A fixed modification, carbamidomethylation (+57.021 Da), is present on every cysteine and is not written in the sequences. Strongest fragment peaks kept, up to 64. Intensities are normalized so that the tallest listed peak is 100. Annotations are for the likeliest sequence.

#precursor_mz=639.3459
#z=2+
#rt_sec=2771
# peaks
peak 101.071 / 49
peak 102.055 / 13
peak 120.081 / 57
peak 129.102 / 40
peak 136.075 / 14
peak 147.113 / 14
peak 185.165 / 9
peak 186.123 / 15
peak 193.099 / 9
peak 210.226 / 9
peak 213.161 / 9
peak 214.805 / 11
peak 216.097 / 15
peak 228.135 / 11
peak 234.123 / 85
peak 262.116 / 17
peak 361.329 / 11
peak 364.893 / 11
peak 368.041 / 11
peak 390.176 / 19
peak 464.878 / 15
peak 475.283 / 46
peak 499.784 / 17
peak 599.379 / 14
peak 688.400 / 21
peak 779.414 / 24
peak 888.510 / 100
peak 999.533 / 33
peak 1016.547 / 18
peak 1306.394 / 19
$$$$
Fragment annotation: {"y1 +K": 147.113, "y4 +SQI": 475.283, "y6 +NV": 688.400, "y8 +SL": 888.510, "b2 +NF": 262.116, "b3 +Q": 390.176, "y1-H2O": 129.102, "y9-NH3": 999.533, "y9-H2O^2": 499.784, "a2": 234.123, "internal QS": 216.097, "internal LN": 228.135, "Imm-Q": 101.071, "Imm-F": 120.081}
Peptide: NFQSLNVSQIK
How sure: 0.99
Modified residues: none
Calculated monoisotopic mass: 1276.6776 Da
Intensity explained: 71%
Source protein: Uncharacterized protein (GSPATT00027614001, A0BDG9)
Position in protein: 477-487
Organism: Paramecium tetraurelia
Neutral mass: 1276.677 Da

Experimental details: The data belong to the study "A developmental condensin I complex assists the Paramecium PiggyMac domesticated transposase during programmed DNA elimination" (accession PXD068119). The sample was obtained from Paramecium tetraurelia. Enzymatic digestion was performed using trypsin. The spectra were recorded on timsTOF Pro 2.